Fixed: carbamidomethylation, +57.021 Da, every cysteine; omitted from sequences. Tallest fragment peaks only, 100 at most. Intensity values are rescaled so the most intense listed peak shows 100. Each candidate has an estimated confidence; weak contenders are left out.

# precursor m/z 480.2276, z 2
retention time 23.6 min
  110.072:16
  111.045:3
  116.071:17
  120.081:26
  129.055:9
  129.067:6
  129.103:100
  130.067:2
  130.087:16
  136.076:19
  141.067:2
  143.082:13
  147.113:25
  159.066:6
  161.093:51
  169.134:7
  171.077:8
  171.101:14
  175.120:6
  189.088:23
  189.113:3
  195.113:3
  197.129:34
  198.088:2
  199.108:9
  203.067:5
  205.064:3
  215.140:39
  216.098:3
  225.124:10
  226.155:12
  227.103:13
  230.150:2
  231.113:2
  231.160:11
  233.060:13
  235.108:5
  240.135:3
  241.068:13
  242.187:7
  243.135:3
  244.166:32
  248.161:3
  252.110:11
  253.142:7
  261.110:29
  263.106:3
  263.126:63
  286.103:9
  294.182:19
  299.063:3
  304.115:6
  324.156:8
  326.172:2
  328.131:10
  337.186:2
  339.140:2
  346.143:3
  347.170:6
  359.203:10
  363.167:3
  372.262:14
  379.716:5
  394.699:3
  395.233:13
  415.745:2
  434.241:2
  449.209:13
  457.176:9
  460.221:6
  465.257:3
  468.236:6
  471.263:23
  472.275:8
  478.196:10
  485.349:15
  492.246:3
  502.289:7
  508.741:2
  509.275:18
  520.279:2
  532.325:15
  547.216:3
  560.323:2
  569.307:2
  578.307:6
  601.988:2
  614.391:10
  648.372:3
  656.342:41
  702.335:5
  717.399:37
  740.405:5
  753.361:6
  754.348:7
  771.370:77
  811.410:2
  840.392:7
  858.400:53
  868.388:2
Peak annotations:
147.113,y1 +K
248.161,y2 +T
395.233,y3 +F
509.275,y5 +GG
656.342,y6 +F
771.370,y7 +D
858.400,y8 +S
189.088,b2 +TS
304.115,b3 +D
129.103,y1-H2O
130.087,y1-NH3
230.150,y2-H2O
434.241,y4-H2O
492.246,y5-NH3
753.361,y7-H2O
754.348,y7-NH3
840.392,y8-H2O
171.077,b2-H2O
286.103,b3-H2O
547.216,b6-H2O
161.093,a2
363.167,internal-GGFT
120.081,imm. F
First choice: TSDFGGFTK - high
Modified residues: none
Molecular formula: C43H62N10O15
Calculated mass: 958.4396 Da
Precursor mass error: +1.1 ppm
Bond coverage: 7 of 8
Observed mass: 958.441 Da
Residues the ladder does not order: none

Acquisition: The specimen is from Homo sapiens. The method of fragmentation was HCD.